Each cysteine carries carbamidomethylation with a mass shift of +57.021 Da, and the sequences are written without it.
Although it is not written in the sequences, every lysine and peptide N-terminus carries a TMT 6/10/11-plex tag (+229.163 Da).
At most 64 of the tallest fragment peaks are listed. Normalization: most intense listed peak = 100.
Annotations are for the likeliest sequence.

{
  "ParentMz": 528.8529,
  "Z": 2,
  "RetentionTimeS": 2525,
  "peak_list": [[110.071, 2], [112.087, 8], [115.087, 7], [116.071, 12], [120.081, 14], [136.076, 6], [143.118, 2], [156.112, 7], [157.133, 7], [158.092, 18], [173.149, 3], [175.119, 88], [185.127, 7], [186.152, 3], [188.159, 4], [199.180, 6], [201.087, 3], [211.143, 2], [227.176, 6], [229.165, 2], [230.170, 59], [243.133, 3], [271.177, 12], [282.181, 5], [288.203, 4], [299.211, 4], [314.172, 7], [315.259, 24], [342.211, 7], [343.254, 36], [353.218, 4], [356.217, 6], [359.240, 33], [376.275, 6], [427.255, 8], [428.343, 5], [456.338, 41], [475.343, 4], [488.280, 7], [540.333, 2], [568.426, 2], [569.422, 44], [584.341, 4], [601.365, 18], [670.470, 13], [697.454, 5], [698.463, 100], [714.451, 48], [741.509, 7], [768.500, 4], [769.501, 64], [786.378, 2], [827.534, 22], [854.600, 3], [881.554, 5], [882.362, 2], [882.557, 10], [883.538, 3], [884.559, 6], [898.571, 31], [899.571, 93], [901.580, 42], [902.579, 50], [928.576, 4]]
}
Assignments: 175.119 y1 +R | 288.203 y2 +L | 359.240 y3 +A | 488.280 y4 +E | 601.365 y5 +L | 714.451 y6 +I | 343.254 b1 +I | 456.338 b2 +I | 569.422 b3 +L | 698.463 b4 +E | 769.501 b5 +A | 158.092 y1-NH3 | 271.177 y2-NH3 | 342.211 y3-NH3 | 584.341 y5-NH3 | 315.259 a1 | 428.343 a2 | 670.470 a4 | 741.509 a5 | 157.133 internal AL-CO | 185.127 internal AL | 199.180 internal IL-CO | 201.087 internal EA | 227.176 internal IL | 243.133 internal LE | 314.172 internal LEA | 356.217 internal ILE | 427.255 internal ILEA | 112.087 imm(R-NH3) | 230.170 cleaved tag
Assignment: IILEALR
Certainty: firm, 99%
Chemical formula: C46[13C]4H90N11[15N]O12
Precursor error: +0.6 ppm
Explained intensity: 65%
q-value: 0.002
Protein match: Secretogranin-2 (SCG2, P13521)
Protein's organism: Homo sapiens
Observed mass: 1055.691 Da
Residues whose order the peaks leave open: none

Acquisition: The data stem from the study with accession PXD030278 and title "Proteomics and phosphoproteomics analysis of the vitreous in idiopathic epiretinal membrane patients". Origin (species): Homo sapiens. Sample conditions: material: vitreous humor. Cleavage enzyme: trypsin. Spectra were recorded on Orbitrap Exploris 480 using HCD fragmentation.